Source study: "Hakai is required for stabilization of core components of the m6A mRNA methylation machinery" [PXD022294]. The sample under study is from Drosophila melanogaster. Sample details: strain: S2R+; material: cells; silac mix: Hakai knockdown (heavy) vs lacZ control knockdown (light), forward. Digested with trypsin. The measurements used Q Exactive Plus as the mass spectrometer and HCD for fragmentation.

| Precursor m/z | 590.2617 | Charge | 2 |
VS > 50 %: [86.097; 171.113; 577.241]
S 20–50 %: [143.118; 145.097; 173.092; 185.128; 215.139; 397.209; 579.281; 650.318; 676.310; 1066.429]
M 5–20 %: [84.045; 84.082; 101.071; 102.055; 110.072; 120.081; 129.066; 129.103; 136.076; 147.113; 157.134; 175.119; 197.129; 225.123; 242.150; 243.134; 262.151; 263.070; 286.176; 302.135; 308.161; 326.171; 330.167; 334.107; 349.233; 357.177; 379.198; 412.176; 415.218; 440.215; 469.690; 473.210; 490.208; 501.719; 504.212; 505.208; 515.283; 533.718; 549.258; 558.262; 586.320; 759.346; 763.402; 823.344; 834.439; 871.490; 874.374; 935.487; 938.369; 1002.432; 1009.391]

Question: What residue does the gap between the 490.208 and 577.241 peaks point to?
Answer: It works out to 87.033, which fits serine (S) (residue mass 87.032).

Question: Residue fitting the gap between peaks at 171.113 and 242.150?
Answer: Peak-to-peak difference 71.037; matches alanine (A), residue mass 71.037.

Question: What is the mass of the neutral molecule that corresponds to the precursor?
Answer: 1178.509 Da [(m/z − 1.00728) × 2].

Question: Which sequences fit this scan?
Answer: LGADM(ox)VSC(nem)SR, secure

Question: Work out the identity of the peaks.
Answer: L/I immonium at 86.097 | internal GA-CO at 101.071 | internal GA at 129.066 | a2 at 143.118 | b2 at 171.113 | y1 at 175.119 | b3 at 242.150 | y2 at 262.151 | internal DM(ox) at 263.070 | internal ADM(ox) at 334.107 | b4 at 357.177 | y6^2+ at 412.176 | b5-CH4SO at 440.215 | y7^2+ at 469.690 | y8-CH4SO^2+ at 473.210 | y3 at 490.208 | y9-CH4SO^2+ at 501.719 | b5 at 504.212 | y8^2+ at 505.208 | y9^2+ at 533.718 | precursor-CH4SO^2+ at 558.262 | y4 at 577.241 | y5 at 676.310 | y6-CH4SO at 759.346 | y6 at 823.344 | y7-CH4SO at 874.374 | y7 at 938.369 | y9-CH4SO at 1002.432 | y9 at 1066.429
Probably mixed in: EITALAPSTM(ox)K/2 at m/z 589.31, with y1 at 147.113 | b2 at 243.134 | b4 at 415.218 | y5 at 579.281 | y6 at 650.318 | y7 at 763.402 | y8 at 834.439 | y9 at 935.487